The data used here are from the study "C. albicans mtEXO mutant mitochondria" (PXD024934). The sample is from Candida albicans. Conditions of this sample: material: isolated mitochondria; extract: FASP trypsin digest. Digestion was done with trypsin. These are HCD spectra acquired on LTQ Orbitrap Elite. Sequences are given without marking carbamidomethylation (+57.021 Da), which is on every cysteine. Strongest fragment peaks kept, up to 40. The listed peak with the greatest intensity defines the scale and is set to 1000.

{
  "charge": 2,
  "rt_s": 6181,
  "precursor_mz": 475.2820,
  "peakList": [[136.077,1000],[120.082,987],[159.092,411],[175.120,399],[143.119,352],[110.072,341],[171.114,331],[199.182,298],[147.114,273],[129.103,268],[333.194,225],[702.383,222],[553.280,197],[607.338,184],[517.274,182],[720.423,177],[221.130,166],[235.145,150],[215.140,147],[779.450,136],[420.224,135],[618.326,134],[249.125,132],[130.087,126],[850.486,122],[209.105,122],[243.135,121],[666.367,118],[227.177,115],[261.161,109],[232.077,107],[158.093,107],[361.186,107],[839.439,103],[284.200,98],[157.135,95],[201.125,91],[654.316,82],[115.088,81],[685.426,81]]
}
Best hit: VALLGYWK - near certain
Molecular formula: C48H72N10O10 | Error: +6.5 ppm | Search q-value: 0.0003 | Source protein: Phosphatidylserine decarboxylase proenzyme 1, mitochondrial (PSD1, Q5ABC5) | Location: 441-448 | Protein's organism: Candida albicans | Neutral mass: 948.549 Da
Assigned peaks:
y1-H2O 129.103
y1-NH3 130.087
immonium Y 136.077
a2 143.119
y1 147.114
immonium W 159.092
b2 171.114
b3 284.200
y2 333.194
y4 553.280
y5 666.367
y6 779.450
y7 850.486